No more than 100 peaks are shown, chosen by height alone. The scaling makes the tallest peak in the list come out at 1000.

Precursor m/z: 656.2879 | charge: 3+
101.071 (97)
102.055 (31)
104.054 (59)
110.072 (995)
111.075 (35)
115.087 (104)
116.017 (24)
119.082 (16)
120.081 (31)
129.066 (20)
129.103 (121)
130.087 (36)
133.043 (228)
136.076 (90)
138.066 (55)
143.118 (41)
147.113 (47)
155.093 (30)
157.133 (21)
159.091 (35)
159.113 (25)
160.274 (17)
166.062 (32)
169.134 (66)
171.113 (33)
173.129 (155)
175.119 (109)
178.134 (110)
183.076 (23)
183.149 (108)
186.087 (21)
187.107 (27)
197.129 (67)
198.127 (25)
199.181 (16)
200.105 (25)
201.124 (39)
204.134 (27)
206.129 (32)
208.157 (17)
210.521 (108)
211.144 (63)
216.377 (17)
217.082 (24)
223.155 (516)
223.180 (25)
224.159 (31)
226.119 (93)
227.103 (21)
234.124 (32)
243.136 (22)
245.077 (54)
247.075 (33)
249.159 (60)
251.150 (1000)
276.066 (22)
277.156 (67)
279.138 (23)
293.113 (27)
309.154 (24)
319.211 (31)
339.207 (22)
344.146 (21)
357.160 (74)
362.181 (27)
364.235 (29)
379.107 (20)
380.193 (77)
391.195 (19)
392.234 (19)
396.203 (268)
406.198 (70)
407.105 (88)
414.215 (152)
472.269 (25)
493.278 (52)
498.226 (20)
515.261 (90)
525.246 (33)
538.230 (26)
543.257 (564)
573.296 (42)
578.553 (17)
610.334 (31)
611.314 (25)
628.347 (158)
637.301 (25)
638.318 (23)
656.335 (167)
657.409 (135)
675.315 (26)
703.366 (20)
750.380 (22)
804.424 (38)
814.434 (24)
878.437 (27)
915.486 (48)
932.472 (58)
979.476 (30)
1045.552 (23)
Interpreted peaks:
Imm-Q	101.071
Imm-E	102.055
Imm-M	104.054
Imm-C(cam)	133.043
y1	175.119
b2	247.075
a3	379.107
y3	391.195
b3	407.105
y4	538.230
y5-CH4SO	573.296
y5	637.301
y6	750.380
y7	878.437
y8-CH4SO	915.486
y8	979.476
Possible peptides:
1. MDC[+57.0215]PVC[+57.0215]PQTQLVM[+15.9949]SER | 0.90
Modifications: carbamidomethylation on C3, carbamidomethylation on C6 and oxidation on M13; Mass error: +0.1 ppm; Share of listed intensity explained: 11%; Bonds covered: 9 of 15; Taxon: Cupriavidus necator; Measured neutral mass: 1965.842 Da; Order not fixed by the main ion series: M1-D2, P4-Q8, S14-E15

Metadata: The sample under study is from Cupriavidus necator H16. Sample conditions: strain: Re2058/pCB113 (derived from H16); material: promoter pull-down eluate from crude protein extract; medium: mineral salts medium with canola oil and urea; treatment: promoter DNA pull-down. The sample was digested using trypsin. Mass spectrometer used: Q Exactive HF. Fragment m/z values are singly charged equivalents where a charge could be assigned, and as recorded otherwise.